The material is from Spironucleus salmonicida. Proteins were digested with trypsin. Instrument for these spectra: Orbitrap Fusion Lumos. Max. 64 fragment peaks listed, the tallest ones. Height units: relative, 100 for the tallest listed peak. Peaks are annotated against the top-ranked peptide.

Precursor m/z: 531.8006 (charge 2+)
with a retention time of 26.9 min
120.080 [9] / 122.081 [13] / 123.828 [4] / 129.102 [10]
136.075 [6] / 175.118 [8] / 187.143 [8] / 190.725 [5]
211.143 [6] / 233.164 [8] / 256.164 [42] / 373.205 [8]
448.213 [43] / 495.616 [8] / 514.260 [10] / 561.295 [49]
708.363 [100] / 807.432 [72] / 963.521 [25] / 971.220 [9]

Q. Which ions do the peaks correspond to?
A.
ion	m/z
y1 +R	175.12
y4 +GTD	448.21
y5 +I	561.30
y6 +F	708.36
y7 +V	807.43
y9 +GV	963.52
b3 +VGV	256.16
a2	129.10
immonium F	120.08

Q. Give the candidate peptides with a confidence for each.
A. VGVVFIGTDR
P(correct): 0.99

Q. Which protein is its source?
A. Uncharacterized protein (SS50377_12940, V6LRU9), residues 647 to 656.

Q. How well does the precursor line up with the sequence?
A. Error in ppm: -0.3 (calculated m/z 531.8007).